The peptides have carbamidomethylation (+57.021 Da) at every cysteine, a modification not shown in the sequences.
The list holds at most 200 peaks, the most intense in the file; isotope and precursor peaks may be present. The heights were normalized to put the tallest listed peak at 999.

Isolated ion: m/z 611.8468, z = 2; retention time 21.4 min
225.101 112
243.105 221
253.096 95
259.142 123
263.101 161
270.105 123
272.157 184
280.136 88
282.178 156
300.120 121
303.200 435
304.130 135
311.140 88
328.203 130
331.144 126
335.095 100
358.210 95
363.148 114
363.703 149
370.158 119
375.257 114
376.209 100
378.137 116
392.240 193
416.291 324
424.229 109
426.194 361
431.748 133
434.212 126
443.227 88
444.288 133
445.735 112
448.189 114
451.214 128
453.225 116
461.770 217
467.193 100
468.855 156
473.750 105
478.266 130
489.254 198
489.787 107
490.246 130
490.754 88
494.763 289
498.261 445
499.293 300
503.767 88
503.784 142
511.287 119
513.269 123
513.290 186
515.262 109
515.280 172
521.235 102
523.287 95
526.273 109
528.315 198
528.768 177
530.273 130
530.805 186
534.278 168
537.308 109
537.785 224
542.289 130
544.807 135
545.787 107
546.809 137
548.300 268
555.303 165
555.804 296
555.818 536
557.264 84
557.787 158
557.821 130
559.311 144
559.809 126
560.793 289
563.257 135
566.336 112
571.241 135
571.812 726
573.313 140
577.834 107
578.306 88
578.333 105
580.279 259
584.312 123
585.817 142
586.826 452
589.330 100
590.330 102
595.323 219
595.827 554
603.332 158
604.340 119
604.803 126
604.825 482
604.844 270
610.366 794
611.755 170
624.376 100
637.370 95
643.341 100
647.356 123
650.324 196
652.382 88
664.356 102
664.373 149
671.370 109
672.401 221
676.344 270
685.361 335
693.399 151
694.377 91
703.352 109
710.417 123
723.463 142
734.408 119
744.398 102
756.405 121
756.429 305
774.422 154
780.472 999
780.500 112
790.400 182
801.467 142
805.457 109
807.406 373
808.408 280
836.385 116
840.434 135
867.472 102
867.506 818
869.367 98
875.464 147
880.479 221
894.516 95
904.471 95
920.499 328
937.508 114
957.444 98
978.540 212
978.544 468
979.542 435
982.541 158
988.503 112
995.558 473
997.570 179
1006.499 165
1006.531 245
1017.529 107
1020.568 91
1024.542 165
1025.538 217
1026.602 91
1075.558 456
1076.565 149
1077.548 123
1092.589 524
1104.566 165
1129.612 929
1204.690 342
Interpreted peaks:
303.20 → y3+ +VGK
416.29 → y4+ +I
723.46 → y7+ +LGH
780.47 → y8+ +G
867.51 → y9+ +S
995.56 → y10+ +Q
555.30 → y11++ +N
443.23 → b4+
807.41 → b8+
920.50 → b9+ +I
978.54 → y10-NH3+
1092.59 → y11-NH3+
426.19 → b4-NH3+
595.32 → b6-H2O+
790.40 → b8-NH3+
530.27 → b11-NH3++
328.20 → a3+
603.33 → parent-NH3++
808.41 → b8+ 13C
Best hit: LNQSGLGHIVGK (99%)
Modifications: none
Bond coverage: 7 of 11
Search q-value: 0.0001
From protein: Cell division protein FtsA (ftsA, Q57C83)
Position in protein: 337-348
Species: Brucella abortus
Order not shown by the fragments: L6-H8, V10-K12

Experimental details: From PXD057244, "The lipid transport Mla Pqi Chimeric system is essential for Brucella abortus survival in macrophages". Species of origin: Brucella abortus. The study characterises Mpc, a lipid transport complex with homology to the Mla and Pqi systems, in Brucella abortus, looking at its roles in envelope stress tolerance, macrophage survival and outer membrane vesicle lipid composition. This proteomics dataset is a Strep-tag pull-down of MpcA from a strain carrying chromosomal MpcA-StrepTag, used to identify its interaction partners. The digestion used trypsin. Spectrometer: timsTOF Pro.